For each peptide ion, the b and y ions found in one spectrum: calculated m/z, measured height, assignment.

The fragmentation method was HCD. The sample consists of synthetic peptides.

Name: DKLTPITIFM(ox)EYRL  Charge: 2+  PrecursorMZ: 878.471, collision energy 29
132.102: 3 <y1>
244.129: 37 <b2>
288.203: 3 <y2>
357.213: 36 <b3>
451.266: 11 <y3>
458.261: 82 <b4>
555.314: 2 <b5>
580.309: 3 <y4>
649.844: 17 <y10^2>
668.398: 7 <b6>
700.368: 11 <y11^2>
727.344: 5 <y5>
769.445: 4 <b7>
812.924: 7 <b13^2>
820.958: 9 <y13^2>
874.413: 15 <y6>
882.529: 4 <b8>
987.497: 8 <y7>
1029.598: 4 <b9>
1088.544: 21 <y8>
1201.629: 6 <y9>
1298.681: 100 <y10>
1399.729: 18 <y11>
1512.813: 3 <y12>

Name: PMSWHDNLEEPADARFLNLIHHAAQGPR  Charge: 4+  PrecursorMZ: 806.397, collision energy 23
175.119: 6 <y1>
229.101: 8 <b2>
316.133: 17 <b3>
329.193: 4 <y3>
368.696: 41 <y7^2>
437.226: 41 <y8^2>
493.768: 6 <y9^2>
502.212: 8 <b4>
528.289: 21 <y5>
567.653: 100 <y15^3>
599.326: 45 <y6>
620.259: 4 <b10^2>
639.271: 14 <b5>
662.026: 47 <y18^3>
705.040: 20 <y19^3>
708.658: 4 <b18^3>
736.385: 41 <y7>
748.054: 16 <y20^3>
754.298: 8 <b6>
823.763: 24 <y22^3>
829.734: 24 <b21^3>
850.976: 6 <y15^2>
862.105: 39 <y23^3>
873.444: 28 <y8>
875.420: 15 <b22^3>
899.099: 11 <b23^3>
907.792: 45 <y24^3>
922.778: 4 <b24^3>
969.818: 6 <y25^3>
984.472: 5 <b26^3>
992.535: 13 <y18^2>
998.829: 26 <y26^3>
1042.509: 6 <y27^3>
1110.467: 9 <b9>
1119.026: 19 <b19^2>
1121.577: 7 <y20^2>
1175.568: 27 <b20^2>
1235.141: 5 <y22^2>
1239.510: 8 <b10>
1244.097: 16 <b21^2>
1522.627: 12 <b13>

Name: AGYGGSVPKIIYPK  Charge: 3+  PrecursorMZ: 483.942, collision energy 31
129.066: 18 <b2>
147.113: 8 <y1>
244.166: 62 <y2>
292.129: 2 <b3>
349.151: 1 <b4>
381.250: 1 <y6^2>
407.229: 19 <y3>
429.776: 30 <y7^2>
479.310: 4 <y8^2>
520.313: 7 <y4>
522.826: 3 <y9^2>
551.337: 15 <y10^2>
579.848: 100 <y11^2>
633.397: 8 <y5>
661.379: 25 <y12^2>
689.890: 34 <y13^2>
761.492: 4 <y6>
817.420: 1 <b9>
858.545: 64 <y7>
930.504: 1 <b10>
957.613: 3 <y8>
1043.588: 1 <b11>
1044.645: 2 <y9>
1101.667: 3 <y10>
1158.688: 9 <y11>

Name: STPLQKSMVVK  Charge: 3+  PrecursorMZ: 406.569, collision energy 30
147.113: 72 <y1>
173.128: 2 <y3^2>
189.087: 64 <b2>
246.181: 35 <y2>
286.140: 3 <b3>
345.250: 15 <y3>
410.241: 10 <y7^2>
466.784: 39 <y8^2>
476.290: 12 <y4>
515.310: 100 <y9^2>
563.322: 34 <y5>
565.834: 2 <y10^2>
691.417: 46 <y6>
819.476: 47 <y7>
932.560: 25 <y8>

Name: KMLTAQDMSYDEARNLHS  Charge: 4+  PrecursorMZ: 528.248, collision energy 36
106.050: 27 <y1>
243.109: 49 <y2>
260.143: 6 <b2>
337.189: 3 <b6^2>
349.191: 7 <y6^2>
356.193: 6 <y3>
373.227: 24 <b3>
394.702: 3 <b7^2>
413.712: 15 <y7^2>
460.222: 1 <b8^2>
470.236: 4 <y4>
471.225: 28 <y8^2>
474.274: 27 <b4>
545.312: 44 <b5>
552.757: 51 <y9^2>
596.273: 100 <y10^2>
623.294: 2 <b16^3>
626.337: 8 <y5>
661.793: 24 <y11^2>
673.370: 7 <b6>
697.374: 10 <y6>
719.307: 30 <y12^2>
788.397: 38 <b7>
826.417: 9 <y7>
941.444: 16 <y8>
1104.507: 4 <y9>
1191.539: 4 <y10>

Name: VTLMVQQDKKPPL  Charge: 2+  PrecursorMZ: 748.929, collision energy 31
201.123: 10 <b2>
229.155: 26 <y2>
314.207: 6 <b3>
326.207: 100 <y3>
445.248: 8 <b4>
454.302: 6 <y4>
526.809: 6 <y9^2>
544.316: 5 <b5>
582.397: 5 <y5>
592.329: 6 <y10^2>
648.871: 13 <y11^2>
699.395: 9 <y12^2>
825.483: 6 <y7>
953.541: 10 <y8>
1052.610: 5 <y9>
1171.650: 36 <b10>
1183.650: 4 <y10>

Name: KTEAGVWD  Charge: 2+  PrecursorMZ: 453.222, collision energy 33
134.045: 98 <y1>
230.150: 15 <b2>
320.124: 38 <y2>
359.193: 7 <b3>
430.230: 27 <b4>
487.251: 33 <b5>
586.320: 100 <b6>
772.399: 5 <b7>

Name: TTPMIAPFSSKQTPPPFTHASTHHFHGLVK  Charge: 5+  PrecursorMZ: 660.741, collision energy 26
147.113: 30 <y1>
203.103: 83 <b2>
246.181: 8 <y2>
416.287: 6 <y4>
419.240: 32 <y7^2>
457.574: 7 <y12^3>
491.257: 9 <y13^3>
544.280: 23 <b5>
553.346: 11 <y5>
604.981: 21 <y16^3>
615.317: 10 <b6>
617.328: 65 <y11^2>
637.332: 100 <y17^3>
645.332: 18 <b12^2>
671.015: 10 <y18^3>
685.857: 33 <y12^2>
700.414: 13 <y6>
736.381: 27 <y13^2>
756.399: 11 <y20^3>
809.916: 9 <y14^2>
814.421: 14 <y22^3>
858.442: 56 <y15^2>
859.438: 30 <b8>
863.443: 14 <y23^3>
895.794: 38 <y24^3>
906.968: 28 <y16^2>
919.473: 32 <y25^3>
955.495: 52 <y17^2>
957.168: 10 <y26^3>
1006.018: 11 <y18^2>

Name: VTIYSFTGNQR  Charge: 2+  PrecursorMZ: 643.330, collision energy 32
175.119: 5 <y1>
201.123: 26 <b2>
303.178: 2 <y2>
314.207: 4 <b3>
361.683: 1 <y6^2>
417.220: 4 <y3>
474.242: 20 <y4>
477.271: 1 <b4>
486.730: 1 <y8^2>
575.290: 32 <y5>
722.358: 36 <y6>
809.390: 100 <y7>
972.453: 100 <y8>
1085.537: 30 <y9>
1186.585: 6 <y10>

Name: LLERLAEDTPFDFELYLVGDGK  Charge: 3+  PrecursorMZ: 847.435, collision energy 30
147.113: 12 <y1>
204.134: 29 <y2>
227.175: 19 <b2>
319.161: 17 <y3>
376.183: 69 <y4>
475.251: 51 <y5>
521.282: 20 <b9^2>
569.809: 5 <b10^2>
588.335: 39 <y6>
643.343: 6 <b11^2>
696.440: 21 <b6>
700.856: 25 <b12^2>
750.374: 44 <y13^2>
751.398: 85 <y7>
774.391: 12 <b13^2>
825.483: 24 <b7>
838.912: 37 <b14^2>
864.483: 48 <y8>
895.454: 8 <b15^2>
940.510: 46 <b8>
976.986: 8 <b16^2>
993.525: 42 <y9>
1041.557: 100 <b9>
1140.594: 28 <y10>
1255.620: 24 <y11>
1400.706: 14 <b12>
1402.689: 14 <y12>
1499.742: 13 <y13>

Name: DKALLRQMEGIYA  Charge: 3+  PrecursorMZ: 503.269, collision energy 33
244.129: 19 <b2>
253.118: 100 <y2>
315.166: 10 <b3>
413.251: 3 <b7^2>
428.250: 6 <b4>
478.771: 6 <b8^2>
541.334: 3 <b5>
543.292: 13 <b9^2>
571.803: 94 <b10^2>
597.321: 2 <y10^2>
628.345: 29 <b11^2>
697.436: 6 <b6>
709.877: 2 <b12^2>
825.494: 3 <b7>
956.535: 2 <b8>
1085.577: 3 <b9>
1142.599: 39 <b10>
1255.683: 7 <b11>

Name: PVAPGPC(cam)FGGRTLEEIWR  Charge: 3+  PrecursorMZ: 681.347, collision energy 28
175.119: 2 <y1>
197.128: 32 <b2>
268.166: 30 <b3>
361.198: 1 <y2>
365.218: 1 <b4>
422.240: 1 <b5>
474.282: 2 <y3>
551.804: 1 <y8^2>
603.325: 2 <y4>
608.825: 1 <y10^2>
682.359: 10 <y11^2>
732.367: 1 <y5>
762.375: 1 <y12^2>
810.901: 5 <y13^2>
839.412: 11 <y14^2>
841.422: 1 <b16^2>
845.452: 1 <y6>
887.938: 100 <y15^2>
923.457: 54 <y16^2>
946.499: 1 <y7>
972.991: 10 <y17^2>

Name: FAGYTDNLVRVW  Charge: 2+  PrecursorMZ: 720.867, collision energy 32
205.097: 11 <y1>
219.113: 45 <b2>
276.134: 44 <b3>
304.166: 8 <y2>
439.198: 2 <b4>
460.267: 33 <y3>
540.245: 2 <b5>
559.335: 31 <y4>
569.288: 4 <b10^2>
611.814: 1 <y10^2>
672.419: 15 <y5>
786.462: 41 <y6>
882.399: 2 <b8>
901.489: 47 <y7>
1002.537: 100 <y8>
1137.569: 6 <b10>
1165.600: 18 <y9>
1222.621: 78 <y10>
1236.637: 3 <b11>
1293.659: 18 <y11>

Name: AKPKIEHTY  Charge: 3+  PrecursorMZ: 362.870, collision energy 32
182.081: 100 <y1>
200.139: 30 <b2>
283.129: 72 <y2>
420.188: 56 <y3>
444.235: 49 <y7^2>
508.282: 56 <y8^2>
549.230: 32 <y4>
662.314: 52 <y5>
790.409: 54 <y6>
887.462: 7 <y7>